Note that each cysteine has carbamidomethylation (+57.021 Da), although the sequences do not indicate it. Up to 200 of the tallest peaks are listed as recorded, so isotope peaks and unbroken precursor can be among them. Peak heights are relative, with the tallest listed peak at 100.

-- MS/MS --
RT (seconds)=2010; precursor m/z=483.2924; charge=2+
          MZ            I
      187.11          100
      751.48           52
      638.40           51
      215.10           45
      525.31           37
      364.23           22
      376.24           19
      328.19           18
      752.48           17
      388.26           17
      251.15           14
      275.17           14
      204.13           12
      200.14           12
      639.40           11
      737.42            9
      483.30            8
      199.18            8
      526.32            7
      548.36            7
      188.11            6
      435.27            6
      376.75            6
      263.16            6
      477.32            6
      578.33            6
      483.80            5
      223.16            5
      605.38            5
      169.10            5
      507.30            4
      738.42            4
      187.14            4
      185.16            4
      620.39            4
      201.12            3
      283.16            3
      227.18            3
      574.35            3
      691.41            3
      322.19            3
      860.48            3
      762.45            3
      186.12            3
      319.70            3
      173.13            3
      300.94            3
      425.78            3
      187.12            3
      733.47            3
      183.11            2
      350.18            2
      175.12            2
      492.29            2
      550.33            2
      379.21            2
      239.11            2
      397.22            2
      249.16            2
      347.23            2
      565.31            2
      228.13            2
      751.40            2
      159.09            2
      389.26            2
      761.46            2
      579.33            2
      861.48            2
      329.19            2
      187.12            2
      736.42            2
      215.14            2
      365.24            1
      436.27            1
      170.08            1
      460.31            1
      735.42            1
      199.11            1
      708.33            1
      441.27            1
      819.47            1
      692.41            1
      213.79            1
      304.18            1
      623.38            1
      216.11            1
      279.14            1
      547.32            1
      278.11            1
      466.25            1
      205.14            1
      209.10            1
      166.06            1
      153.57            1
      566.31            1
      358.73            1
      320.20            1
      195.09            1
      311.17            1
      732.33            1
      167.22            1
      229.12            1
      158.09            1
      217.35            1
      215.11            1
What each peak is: y2 +GK = 204.13, y3 +A = 275.17, y4 +L = 388.26, y5 +H = 525.31, y5^2 = 263.16, y6 +L = 638.40, y6^2 = 319.70, y7 +I = 751.48, y7^2 = 376.24, y8^2 +V = 425.78, b2 +DV = 215.10, b3 +I = 328.19, b4 +L = 441.27, b5 +H = 578.33, b6 +L = 691.41, b7 +A = 762.45, b8 +G = 819.47, y2-18 = 186.12, a2 = 187.11, a5 = 550.33, precursor^2 = 483.30, internal IL-28 = 199.18, internal LH-28 = 223.16, internal IL = 227.18, internal LH = 251.15, internal HLA = 322.19, internal ILH = 364.23, internal HLAG = 379.21, internal LHLA = 435.27, internal ILHL = 477.32, y2 13C = 205.14, b2 13C = 216.11, y6^2 13C = 320.20, b3 13C = 329.19, internal ILH 13C = 365.24, y7^2 13C = 376.75, y4 13C = 389.26, internal LHLA 13C = 436.27, precursor^2 13C = 483.80, y5 13C = 526.32, b5 13C = 579.33, y6 13C = 639.40, b6 13C = 692.41, y7 13C = 752.48
Peptide matches:
1. DVILHLAGK | 99%
Elemental formula: C44H76N12O12
Error: -0.3 ppm
Bond coverage: 8 of 8
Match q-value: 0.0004

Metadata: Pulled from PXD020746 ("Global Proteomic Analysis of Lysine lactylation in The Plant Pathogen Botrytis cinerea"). Proteome-wide survey of lysine lactylation in the necrotrophic plant pathogen Botrytis cinerea. Mycelial proteins from a pooled set of cultures were digested, lactylated peptides were enriched with a pan anti-lactyllysine antibody and identified by LC-MS/MS; there is no comparison between conditions. Sample conditions: organism: Botrytis cinerea; strain: B05.10; material: mycelium; genotype: wild type; medium: YEPD; extract: anti-lactyllysine enriched tryptic peptides. The protein sample was treated with trypsin for digestion. The mass spectrometer used was Q Exactive HF, with HCD as the fragmentation method.